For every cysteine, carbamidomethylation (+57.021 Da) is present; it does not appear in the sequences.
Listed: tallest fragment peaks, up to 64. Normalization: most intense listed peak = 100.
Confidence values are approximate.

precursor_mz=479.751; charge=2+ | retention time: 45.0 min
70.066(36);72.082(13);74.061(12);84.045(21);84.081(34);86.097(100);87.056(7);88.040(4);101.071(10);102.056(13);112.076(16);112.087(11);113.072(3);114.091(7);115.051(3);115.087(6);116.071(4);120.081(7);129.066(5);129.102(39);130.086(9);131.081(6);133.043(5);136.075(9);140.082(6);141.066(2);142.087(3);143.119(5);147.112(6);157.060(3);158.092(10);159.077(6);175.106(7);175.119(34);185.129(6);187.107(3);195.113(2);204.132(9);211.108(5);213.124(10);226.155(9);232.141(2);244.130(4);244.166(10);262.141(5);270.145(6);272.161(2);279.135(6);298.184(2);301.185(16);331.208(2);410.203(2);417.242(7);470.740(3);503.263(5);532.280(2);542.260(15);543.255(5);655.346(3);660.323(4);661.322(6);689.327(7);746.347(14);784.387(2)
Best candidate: (+27.99)-LREDLER
Confidence: 80%
Not ruled out: anything else (20%)
Observed mass: 957.487 Da
Peak labels:
- y1, 175.12
- y3, 417.24
- y4, 532.28
- y5, 661.32
- b1, 142.09
- b2, 298.18
- b4, 542.26
- b5, 655.35
- b6, 784.39
- y1-NH3, 158.09
- b3-NH3, 410.20
- a1, 114.09
- p-H2O²⁺, 470.74
- imm E-H2O, 84.05
- imm L/I, 86.10
- imm D, 88.04
- imm E, 102.06
- imm R-NH3, 112.09

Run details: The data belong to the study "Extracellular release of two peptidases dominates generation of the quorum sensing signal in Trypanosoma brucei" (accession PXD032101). The material is from Trypanosoma brucei. Experimental condition: material: culture supernatant (released proteins); medium: Creek's Minimal Medium without serum; time: stumpy form; extract: acetone-precipitated protein, in-gel trypsin digest. The proteins were cleaved with trypsin. Instrument = Q Exactive.